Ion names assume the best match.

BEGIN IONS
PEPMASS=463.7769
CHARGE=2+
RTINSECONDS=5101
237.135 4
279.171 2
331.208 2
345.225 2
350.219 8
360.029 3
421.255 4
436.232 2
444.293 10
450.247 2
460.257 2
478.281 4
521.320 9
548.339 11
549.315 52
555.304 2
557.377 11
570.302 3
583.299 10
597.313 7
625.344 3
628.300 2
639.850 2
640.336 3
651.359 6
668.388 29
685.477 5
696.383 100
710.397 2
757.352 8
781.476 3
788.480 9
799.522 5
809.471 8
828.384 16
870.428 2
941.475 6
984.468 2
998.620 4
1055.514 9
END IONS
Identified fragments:
| m/z | ion |
|---|---|
| 237.135 | b2+ |
| 350.219 | b3+ |
| 421.255 | b4+ |
| 478.281 | b5+ |
| 549.315 | b6+ |
| 696.383 | b7+ |
| 809.471 | b8+ |
| 521.320 | a6+ |
| 668.388 | a7+ |
| 781.476 | a8+ |
Putative peptide: VHIAGAFIV
Confidence: 99%
Runners-up: -
Molecular formula: C45H71N11O10 | Calculated mass: 925.5385 Da | Error: +0.8 ppm | Bond coverage: 7 of 8 | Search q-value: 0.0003 | Peptide ends: one end was not made by the enzyme | Order taken from the database: V1-H2

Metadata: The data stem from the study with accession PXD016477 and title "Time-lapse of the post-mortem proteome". The sample was taken from Mus musculus. Recorded for this sample: strain: CBB6F1; material: mandible (dentary); genotype: wild type; treatment: post-mortem at 21 °C; time: 24 h post-mortem. Digested with trypsin. MS used: Q Exactive.